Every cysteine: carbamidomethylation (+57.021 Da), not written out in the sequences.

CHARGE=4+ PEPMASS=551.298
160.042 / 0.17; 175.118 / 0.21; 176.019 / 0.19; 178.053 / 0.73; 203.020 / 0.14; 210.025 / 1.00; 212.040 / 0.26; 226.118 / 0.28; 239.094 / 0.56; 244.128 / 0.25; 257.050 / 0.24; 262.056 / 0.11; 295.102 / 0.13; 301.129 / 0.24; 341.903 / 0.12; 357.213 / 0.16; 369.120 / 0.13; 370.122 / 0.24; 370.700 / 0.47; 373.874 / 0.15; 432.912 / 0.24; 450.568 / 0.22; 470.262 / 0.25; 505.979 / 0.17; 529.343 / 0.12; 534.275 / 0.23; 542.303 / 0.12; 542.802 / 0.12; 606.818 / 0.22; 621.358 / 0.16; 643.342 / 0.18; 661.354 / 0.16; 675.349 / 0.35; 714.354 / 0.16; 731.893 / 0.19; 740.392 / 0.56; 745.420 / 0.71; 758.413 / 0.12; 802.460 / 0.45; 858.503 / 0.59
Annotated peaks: [(643.34, "y6"), (740.39, "y7 +P"), (370.70, "y7^2"), (714.35, "b7"), (542.30, "b11^2"), (606.82, "b12^2 +E"), (675.35, "b13^2 +H"), (450.57, "b13^3"), (731.89, "b14^2 +L"), (542.80, "b11^2 13C")]
Matches:
1. RGESGNIKAGLEHLPPAEQAK	high
Intensity explained: 23%
Bonds covered: 6 of 20
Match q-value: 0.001
Protein match: Serine/Arginine-related protein 53 (RSRC1, Q96IZ7)
Protein positions: 164-184
Organism: Homo sapiens
Stretches of unproven order: R1-I7, K8-L11, P16-K21

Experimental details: Species listed for the study: Homo sapiens and Mus musculus. The protein sample was treated with trypsin for digestion. Instrument used: Q Exactive.